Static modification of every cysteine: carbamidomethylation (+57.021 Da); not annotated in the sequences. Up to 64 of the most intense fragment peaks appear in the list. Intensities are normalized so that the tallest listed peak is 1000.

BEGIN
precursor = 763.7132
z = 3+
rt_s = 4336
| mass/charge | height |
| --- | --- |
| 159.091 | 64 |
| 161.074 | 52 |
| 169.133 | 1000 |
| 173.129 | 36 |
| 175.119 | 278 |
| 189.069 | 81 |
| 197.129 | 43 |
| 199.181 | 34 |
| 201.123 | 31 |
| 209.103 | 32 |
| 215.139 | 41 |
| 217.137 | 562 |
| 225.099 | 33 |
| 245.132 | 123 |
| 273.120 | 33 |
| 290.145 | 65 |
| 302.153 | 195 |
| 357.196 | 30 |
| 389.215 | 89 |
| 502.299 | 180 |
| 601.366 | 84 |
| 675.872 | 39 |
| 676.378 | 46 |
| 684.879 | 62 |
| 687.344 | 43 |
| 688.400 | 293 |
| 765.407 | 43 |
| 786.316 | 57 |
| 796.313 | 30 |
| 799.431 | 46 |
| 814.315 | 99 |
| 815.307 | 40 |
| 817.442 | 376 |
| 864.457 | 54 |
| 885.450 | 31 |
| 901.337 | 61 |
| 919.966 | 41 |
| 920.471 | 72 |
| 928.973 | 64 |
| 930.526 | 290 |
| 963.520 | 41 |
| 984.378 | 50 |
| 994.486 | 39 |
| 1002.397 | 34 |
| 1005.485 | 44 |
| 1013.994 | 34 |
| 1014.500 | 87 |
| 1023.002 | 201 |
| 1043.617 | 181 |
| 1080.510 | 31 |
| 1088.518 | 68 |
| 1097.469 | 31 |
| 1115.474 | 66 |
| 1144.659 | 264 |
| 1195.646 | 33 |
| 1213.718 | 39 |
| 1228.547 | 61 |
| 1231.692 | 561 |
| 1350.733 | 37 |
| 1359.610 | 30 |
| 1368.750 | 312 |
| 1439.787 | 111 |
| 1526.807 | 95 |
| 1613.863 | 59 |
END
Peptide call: LMGMENSSAHSTLIESVLVDR (firm)
Modifications: none
Taxon: Ovis aries
Observed mass: 2288.118 Da
Order not shown by the fragments: none
Fragment assignments:
  161.074 int. MG-CO
  175.119 y1
  189.069 int. MG
  197.129 int. TL-H2O
  209.103 int. AH
  215.139 int. TL
  217.137 a2
  225.099 int. HS
  245.132 b2
  273.120 y2-NH3
  290.145 y2
  302.153 b3
  389.215 y3
  502.299 y4
  601.366 y5
  675.872 y12-H2O²⁺
  676.378 y12-H2O²⁺ iso1
  684.879 y12²⁺
  688.400 y6
  799.431 y7-H2O
  817.442 y7
  864.457 y16²⁺
  919.966 y17-H2O²⁺
  920.471 y17-H2O²⁺ iso1
  928.973 y17²⁺
  930.526 y8
  994.486 y18²⁺
  1013.994 y19-H2O²⁺
  1023.002 y19²⁺
  1043.617 y9
  1088.518 y20²⁺
  1144.659 y10
  1231.692 y11
  1350.733 y12-H2O
  1359.610 b13
  1368.750 y12
  1439.787 y13
  1526.807 y14
  1613.863 y15

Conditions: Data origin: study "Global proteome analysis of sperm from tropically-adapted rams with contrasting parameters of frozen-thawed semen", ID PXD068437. Source organism: Ovis aries. Recorded for this sample: strain: hair sheep. Proteolysis was carried out with trypsin. For these measurements the instrument was Q Exactive Plus.